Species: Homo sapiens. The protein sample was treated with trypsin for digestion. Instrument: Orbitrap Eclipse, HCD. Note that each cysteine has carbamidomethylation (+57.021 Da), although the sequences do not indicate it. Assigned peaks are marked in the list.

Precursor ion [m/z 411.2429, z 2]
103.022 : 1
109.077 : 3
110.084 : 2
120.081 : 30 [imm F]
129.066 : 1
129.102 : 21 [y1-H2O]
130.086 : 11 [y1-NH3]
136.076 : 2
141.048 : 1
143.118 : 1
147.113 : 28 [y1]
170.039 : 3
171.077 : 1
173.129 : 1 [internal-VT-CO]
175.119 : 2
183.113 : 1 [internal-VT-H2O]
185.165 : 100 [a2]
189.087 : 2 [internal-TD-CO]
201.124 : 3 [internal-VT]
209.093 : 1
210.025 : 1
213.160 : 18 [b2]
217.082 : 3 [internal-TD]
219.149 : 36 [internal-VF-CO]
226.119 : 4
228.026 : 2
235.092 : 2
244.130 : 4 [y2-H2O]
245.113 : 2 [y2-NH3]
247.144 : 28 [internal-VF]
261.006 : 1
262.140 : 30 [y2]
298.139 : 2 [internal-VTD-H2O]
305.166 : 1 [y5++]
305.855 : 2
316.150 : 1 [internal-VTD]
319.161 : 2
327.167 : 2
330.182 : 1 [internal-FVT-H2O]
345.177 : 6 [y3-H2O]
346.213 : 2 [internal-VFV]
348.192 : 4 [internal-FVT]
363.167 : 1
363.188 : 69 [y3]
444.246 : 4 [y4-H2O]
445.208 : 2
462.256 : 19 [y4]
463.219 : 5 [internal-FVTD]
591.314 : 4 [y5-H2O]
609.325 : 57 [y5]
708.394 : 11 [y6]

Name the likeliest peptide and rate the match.
LVFVTDK
Reliability: 0.99
Competing matches: none found

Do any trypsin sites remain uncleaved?
Missed cleavages: none.

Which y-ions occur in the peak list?
y1, y2, y3, y4, y5 and y6.